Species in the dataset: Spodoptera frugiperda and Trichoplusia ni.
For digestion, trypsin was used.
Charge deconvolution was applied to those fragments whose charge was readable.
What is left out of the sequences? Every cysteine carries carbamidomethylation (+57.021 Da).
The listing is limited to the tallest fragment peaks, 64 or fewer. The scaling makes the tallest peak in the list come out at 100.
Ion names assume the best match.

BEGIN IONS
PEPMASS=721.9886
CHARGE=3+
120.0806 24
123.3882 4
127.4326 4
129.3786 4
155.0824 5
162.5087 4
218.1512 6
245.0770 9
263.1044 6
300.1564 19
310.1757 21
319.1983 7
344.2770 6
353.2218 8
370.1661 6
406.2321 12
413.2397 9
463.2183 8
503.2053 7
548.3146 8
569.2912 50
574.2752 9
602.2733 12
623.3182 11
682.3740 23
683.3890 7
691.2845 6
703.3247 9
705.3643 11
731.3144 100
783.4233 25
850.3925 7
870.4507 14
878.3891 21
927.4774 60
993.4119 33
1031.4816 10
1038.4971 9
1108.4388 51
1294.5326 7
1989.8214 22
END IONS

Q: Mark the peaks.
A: 218.1512 -> y(2), 319.1983 -> y(3), 406.2321 -> y(4), 569.2912 -> y(5), 682.3740 -> y(6), 783.4233 -> y(7), 870.4507 -> y(8), 927.4774 -> y(9), 503.2053 -> b(4), 602.2733 -> b(5), 731.3144 -> b(6), 878.3891 -> b(7), 993.4119 -> b(8), 1108.4388 -> b(9), 1038.4971 -> y(10)-H2O, 370.1661 -> b(3)-H2O, 574.2752 -> a(5), 703.3247 -> a(6), 850.3925 -> a(7), 245.0770 -> internal-DE, 263.1044 -> internal-FD, 120.0806 -> imm(F)

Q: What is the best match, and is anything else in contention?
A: ACRDVEFDDEGSTLYSTAK
Reliability: 0.99
Lower-ranked matches: none in contention

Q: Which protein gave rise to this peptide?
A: WD repeat-containing protein 55 homolog (LOC113501471, A0A7E5WE32, Trichoplusia ni), residues 132 to 150.

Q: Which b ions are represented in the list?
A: b4, b5, b6, b7, b8 and b9.

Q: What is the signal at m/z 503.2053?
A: The annotation at m/z 503.2053 is b(4), which stands for the first 4 residues (ACRD), charge 1+.

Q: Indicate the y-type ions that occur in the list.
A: y2, y3, y4, y5, y6, y7, y8 and y9.